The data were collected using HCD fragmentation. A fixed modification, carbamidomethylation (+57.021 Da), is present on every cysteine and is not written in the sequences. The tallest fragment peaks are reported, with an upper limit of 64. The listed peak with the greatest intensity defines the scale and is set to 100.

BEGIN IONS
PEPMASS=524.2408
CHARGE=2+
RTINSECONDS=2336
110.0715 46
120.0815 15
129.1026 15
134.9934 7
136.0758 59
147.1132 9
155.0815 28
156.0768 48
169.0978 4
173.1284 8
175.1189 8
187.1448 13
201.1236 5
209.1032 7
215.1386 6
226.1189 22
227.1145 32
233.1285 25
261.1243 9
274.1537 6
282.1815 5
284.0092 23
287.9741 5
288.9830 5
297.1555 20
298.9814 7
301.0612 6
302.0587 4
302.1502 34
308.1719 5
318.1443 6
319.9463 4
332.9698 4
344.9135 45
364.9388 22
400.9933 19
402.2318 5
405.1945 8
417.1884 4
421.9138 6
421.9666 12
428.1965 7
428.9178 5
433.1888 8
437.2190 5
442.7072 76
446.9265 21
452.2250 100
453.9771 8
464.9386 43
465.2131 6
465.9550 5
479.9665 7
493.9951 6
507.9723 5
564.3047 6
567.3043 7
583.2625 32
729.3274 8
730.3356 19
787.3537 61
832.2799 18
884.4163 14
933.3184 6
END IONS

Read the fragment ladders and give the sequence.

Charge 2+ and m/z 524.2408 put the neutral mass of the precursor at 1046.467 Da.

The y series goes from the C-terminus, and its starting value is water plus a proton (19.018):
y1 156.0768: +137.0590 = H
y2 227.1145: +71.0377 = A
y4 452.2250: +225.1105 = tentatively P + Q, order unknown
y5 583.2625: +131.0375 = M
y6 730.3356: +147.0731 = F
y7 787.3537: +57.0181 = G
y8 884.4163: +97.0626 = P
Taking the last y ion from MH+ leaves 163.06 = Y

The b-ion series, read from the N-terminus, with a start of 1.007 (one proton):
b2 261.1243: +260.1170 = tentatively L/I + M(+15.99), or P + Y, order unknown
b3 318.1443: +57.0200 = G
b4 465.2131: +147.0688 = F

These singly charged ions give only part of the sequence: YPGFM<225.1105>AH.

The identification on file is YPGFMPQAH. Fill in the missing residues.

- PQ: calculated 225.111, observed 225.1105
Its calculated mass is 1046.464 Da, and the precursor gives 1046.467.

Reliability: firm
Peak labels: y(1)+ = 156.0768, y(2)+ = 227.1145, y(4)+ = 452.2250, y(5)+ = 583.2625, y(6)+ = 730.3356, y(7)+ = 787.3537, y(8)+ = 884.4163, y(8)++ = 442.7072, b(2)+ = 261.1243, b(3)+ = 318.1443, b(4)+ = 465.2131, y(2)-H2O+ = 209.1032, a(2)+ = 233.1285, a(4)+ = 437.2190, int. PG = 155.0815, int. PQ = 226.1189, int. PQA = 297.1555, int. PGF = 302.1502, int. MPQA = 428.1965, int. PGFM = 433.1888, immonium H = 110.0715, immonium F = 120.0815, immonium Y = 136.0758